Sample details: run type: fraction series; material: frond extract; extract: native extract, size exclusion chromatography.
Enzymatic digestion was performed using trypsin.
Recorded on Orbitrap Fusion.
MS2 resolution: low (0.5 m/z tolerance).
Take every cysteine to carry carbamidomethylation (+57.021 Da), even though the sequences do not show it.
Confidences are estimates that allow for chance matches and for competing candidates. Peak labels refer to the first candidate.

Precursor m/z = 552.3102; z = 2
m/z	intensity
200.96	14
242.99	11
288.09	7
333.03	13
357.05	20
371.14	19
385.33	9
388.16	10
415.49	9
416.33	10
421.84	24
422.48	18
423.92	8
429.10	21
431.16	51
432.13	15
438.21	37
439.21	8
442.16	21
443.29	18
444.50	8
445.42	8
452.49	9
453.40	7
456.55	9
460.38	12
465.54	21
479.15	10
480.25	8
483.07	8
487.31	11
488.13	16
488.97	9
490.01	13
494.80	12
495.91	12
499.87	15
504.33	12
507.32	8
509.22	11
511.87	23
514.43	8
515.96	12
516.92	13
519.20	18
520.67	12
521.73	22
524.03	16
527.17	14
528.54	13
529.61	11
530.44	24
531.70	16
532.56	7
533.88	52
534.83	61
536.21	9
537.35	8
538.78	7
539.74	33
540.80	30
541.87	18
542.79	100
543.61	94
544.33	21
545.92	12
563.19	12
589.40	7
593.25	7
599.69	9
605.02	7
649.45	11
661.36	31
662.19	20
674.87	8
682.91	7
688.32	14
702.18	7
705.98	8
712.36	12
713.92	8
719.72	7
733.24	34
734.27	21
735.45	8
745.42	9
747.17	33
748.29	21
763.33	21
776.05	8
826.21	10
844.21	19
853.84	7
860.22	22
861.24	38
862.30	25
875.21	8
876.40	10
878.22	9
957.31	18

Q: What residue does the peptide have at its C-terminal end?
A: The residue is lysine (K).

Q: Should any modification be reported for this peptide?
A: Yes. Modification entry: oxidation on M6.

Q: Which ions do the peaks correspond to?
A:
242.99 b_2
371.14 b_3
423.92 b_4-18
431.16 y_8^2
442.16 b_4
563.19 y_5
733.24 y_7
734.27 y_7 iso1
826.21 b_8-18
844.21 b_8
861.24 y_8
862.30 y_8 iso1
957.31 b_9

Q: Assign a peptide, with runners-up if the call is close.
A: LEQAVM[+15.9949]GVIK (high, 99%)

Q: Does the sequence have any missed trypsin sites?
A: There are none.

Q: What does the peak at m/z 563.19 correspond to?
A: The ion observed at m/z 563.19 is y_5. It represents the last 5 residues (MGVIK), charge 1+.